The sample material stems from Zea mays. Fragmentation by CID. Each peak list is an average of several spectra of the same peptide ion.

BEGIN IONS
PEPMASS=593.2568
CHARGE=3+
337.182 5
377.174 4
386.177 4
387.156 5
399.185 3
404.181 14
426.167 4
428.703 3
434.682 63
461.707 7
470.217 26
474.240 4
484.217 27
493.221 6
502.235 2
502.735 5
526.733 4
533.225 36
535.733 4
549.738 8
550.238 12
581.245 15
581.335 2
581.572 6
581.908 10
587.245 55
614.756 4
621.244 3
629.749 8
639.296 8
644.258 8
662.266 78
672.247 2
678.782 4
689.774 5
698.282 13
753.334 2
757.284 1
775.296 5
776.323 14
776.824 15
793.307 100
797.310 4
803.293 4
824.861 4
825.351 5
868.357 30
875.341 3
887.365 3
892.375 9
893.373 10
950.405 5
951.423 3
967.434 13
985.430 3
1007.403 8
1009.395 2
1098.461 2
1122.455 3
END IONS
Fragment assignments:
404.181: y3 +NDR
533.225: y4 +E
662.266: y5 +E
793.307: y6 +M
892.375: y7 +V
1007.403: y8 +D
629.749: y10^2 +HN
698.282: y11^2 +H
776.323: y13^2 +GV
824.861: y14^2 +P
386.177: b7^2
985.430: b9 +DV
493.221: b9^2
387.156: y3-NH3
644.258: y5-H2O
775.296: y6-H2O
875.341: y7-NH3
621.244: y10-NH3^2
689.774: y11-NH3^2
502.235: b5-H2O
639.296: b6-H2O
753.334: b7-H2O
377.174: b7-H2O^2
868.357: b8-H2O
434.682: b8-H2O^2
967.434: b9-H2O
484.217: b9-H2O^2
1098.461: b10-H2O
549.738: b10-H2O^2
550.238: b10-NH3^2
614.756: b11-NH3^2
678.782: b12-H2O^2
587.245: prec-H2O^3
776.824: y13^2 13C
825.351: y14^2 13C
893.373: y7 13C
Best candidate: EPGVHHNDVMEENDR (0.99)
Modified residues: none
Theoretical neutral mass: 1776.7486 Da
Order not fixed by the main ion series: G3-V4, H6-N7, N13-R15